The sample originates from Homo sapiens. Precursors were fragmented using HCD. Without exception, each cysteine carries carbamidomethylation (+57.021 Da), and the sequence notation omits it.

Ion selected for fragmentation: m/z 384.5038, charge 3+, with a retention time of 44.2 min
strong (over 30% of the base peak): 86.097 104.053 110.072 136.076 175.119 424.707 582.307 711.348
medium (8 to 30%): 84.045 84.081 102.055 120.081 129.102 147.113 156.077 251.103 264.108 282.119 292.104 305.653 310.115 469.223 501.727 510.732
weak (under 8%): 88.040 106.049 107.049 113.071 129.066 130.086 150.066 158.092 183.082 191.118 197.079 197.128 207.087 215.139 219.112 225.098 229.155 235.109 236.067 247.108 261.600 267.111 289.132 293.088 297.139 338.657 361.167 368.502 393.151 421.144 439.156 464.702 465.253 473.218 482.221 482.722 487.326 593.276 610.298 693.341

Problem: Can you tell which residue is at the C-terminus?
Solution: That is arginine (R).

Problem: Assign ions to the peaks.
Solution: 175.12: y1 | 469.22: y3 | 582.31: y4 | 711.35: y5 | 424.71: y6^2 | 482.22: y7^2 | 510.73: y8^2 | 158.09: y1-17 | 289.13: y2-17 | 693.34: y5-18 | 473.22: y7-18^2 | 501.73: y8-18^2 | 267.11: internal HE | 310.12: internal GN[+0.9840]H | 439.16: internal GN[+0.9840]HE | 84.05: imm(E-18) | 86.10: imm(L/I) | 102.06: imm(E) | 104.05: imm(M) | 110.07: imm(H) | 136.08: imm(Y) | 482.72: y7^2+i

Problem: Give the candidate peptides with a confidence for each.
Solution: MGN[+0.9840]HELYMR (99%)